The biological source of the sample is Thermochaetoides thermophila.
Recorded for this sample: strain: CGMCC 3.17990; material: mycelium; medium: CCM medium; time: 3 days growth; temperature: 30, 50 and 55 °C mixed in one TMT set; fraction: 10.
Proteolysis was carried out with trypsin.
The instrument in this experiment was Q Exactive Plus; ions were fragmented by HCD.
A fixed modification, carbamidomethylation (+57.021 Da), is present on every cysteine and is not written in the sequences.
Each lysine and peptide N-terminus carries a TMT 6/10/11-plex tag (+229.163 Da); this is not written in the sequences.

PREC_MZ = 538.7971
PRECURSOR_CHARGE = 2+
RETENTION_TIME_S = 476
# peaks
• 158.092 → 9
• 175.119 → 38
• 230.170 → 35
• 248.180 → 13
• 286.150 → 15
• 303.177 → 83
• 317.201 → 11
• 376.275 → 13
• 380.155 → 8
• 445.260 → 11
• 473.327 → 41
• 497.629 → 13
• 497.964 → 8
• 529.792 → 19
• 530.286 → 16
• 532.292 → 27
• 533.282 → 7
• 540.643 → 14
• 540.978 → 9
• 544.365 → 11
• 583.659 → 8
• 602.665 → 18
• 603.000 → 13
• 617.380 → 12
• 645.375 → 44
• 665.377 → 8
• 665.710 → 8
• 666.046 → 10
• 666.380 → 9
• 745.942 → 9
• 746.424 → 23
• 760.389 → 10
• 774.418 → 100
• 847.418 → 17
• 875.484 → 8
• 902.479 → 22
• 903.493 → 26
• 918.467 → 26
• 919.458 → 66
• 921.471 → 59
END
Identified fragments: 175.119 y1 +R; 303.177 y2 +Q; 760.389 y6; 317.201 b1 +S; 445.260 b2 +Q; 532.292 b3 +S; 645.375 b4 +L; 774.418 b5 +E; 902.479 b6 +Q; 158.092 y1-NH3; 286.150 y2-NH3; 617.380 a4; 746.424 a5; 529.792 p-H2O²⁺; 530.286 p-NH3²⁺; 230.170 cleaved tag
Candidate sequences:
* SQSLEQR (secure)
Modifications: only the fixed ones | Chemical formula: C41[13C]4H78N13[15N]O16 | Calculated mass: 1075.5825 Da | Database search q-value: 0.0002 | Protein match: V-type proton ATPase subunit a (CTHT_0006730, G0RYH7) | Taxon: Chaetomium thermophilum | Order not fixed by the main ion series: none